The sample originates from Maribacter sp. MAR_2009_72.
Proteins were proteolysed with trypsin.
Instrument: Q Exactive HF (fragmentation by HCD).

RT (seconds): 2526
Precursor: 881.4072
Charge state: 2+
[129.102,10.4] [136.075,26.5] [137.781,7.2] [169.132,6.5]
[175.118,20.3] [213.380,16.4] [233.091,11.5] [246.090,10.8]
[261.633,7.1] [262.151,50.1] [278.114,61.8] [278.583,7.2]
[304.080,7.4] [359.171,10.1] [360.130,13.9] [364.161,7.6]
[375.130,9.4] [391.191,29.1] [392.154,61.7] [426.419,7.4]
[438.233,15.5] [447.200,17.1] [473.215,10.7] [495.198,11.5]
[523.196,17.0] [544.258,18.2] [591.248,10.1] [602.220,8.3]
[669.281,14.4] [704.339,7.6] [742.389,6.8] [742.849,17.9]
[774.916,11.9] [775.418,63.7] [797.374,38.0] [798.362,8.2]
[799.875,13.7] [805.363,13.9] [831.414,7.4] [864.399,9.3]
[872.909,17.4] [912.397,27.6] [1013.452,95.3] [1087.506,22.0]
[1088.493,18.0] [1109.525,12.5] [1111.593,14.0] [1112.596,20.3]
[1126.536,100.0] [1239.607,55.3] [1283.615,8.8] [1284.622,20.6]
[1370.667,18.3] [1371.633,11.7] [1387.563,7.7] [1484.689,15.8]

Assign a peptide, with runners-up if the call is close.
YNNMLLTDKYDESR 0.99

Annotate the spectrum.
136.075 = Y immonium, 175.118 = y1, 246.090 = int(NM), 262.151 = y2, 278.114 = b2, 359.171 = int(NML), 360.130 = int(NNM), 364.161 = a3, 375.130 = b3-NH3, 391.191 = y3, 392.154 = b3, 473.215 = int(NNML), 495.198 = a4, 523.196 = b4, 669.281 = y5, 742.849 = y12++, 797.374 = y6, 799.875 = y13++, 912.397 = y7, 1013.452 = y8, 1109.525 = y9-NH3, 1126.536 = y9, 1239.607 = y10, 1370.667 = y11, 1371.633 = b11, 1484.689 = y12

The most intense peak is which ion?
For m/z 1126.536, the assignment is y9: the last 9 residues (LTDKYDESR), charge 1+.